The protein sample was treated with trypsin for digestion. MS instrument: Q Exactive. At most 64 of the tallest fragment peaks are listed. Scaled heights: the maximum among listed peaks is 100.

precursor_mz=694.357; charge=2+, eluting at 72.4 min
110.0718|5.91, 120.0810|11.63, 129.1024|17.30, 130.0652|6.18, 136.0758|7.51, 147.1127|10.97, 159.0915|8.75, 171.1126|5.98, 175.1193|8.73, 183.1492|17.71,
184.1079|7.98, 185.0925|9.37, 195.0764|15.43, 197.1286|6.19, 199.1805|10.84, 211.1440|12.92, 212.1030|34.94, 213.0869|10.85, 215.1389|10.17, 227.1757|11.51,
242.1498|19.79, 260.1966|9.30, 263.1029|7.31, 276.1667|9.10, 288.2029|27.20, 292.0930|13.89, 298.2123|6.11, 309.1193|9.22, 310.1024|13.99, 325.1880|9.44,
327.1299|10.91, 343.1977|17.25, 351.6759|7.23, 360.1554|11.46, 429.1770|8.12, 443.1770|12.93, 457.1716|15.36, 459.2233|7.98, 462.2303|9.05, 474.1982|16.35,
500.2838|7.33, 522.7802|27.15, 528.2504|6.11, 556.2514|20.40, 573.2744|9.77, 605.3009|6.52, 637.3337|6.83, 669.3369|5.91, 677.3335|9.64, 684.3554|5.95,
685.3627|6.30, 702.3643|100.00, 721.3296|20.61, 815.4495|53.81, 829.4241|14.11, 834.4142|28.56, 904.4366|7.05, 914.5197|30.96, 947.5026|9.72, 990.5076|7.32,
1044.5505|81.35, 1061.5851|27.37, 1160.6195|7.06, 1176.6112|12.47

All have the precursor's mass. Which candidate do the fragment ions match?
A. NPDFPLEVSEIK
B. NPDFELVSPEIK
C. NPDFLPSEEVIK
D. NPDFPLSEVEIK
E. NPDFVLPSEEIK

Choice E, NPDFVLPSEEIK. Number of matched b and y ions: 9 for A, 9 for B, 9 for C, 9 for D and 11 for E.

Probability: 99%
Fragment ions: imm F 120.0810 | y1-H2O+ 129.1024 | y1+ 147.1127 | LP-CO internal 183.1492 | a2+ 184.1079 | PS internal 185.0925 | b2-NH3+ 195.0764 | LP internal 211.1440 | b2+ 212.1030 | PD internal 213.0869 | y2+ 260.1966 | DF internal 263.1029 | b3-H2O+ 309.1193 | b3-NH3+ 310.1024 | b3+ 327.1299 | PDF internal 360.1554 | PSEE internal 443.1770 | b4-NH3+ 457.1716 | PDFV internal 459.2233 | b4+ 474.1982 | y9-NH3++ 522.7802 | y11++ 637.3337 | y6-H2O+ 684.3554 | y6+ 702.3643 | y7+ 815.4495 | y8+ 914.5197 | y9-NH3+ 1044.5505 | y9+ 1061.5851 | y10+ 1176.6112
Likely also present: AGLTPIIC(+57.02)VGETR (2+), giving y1+ 175.1193 | b3+ 242.1498 | y2+ 276.1667 | b4+ 343.1977 | y4+ 462.2303 | y6+ 721.3296 | y7+ 834.4142 | y8+ 947.5026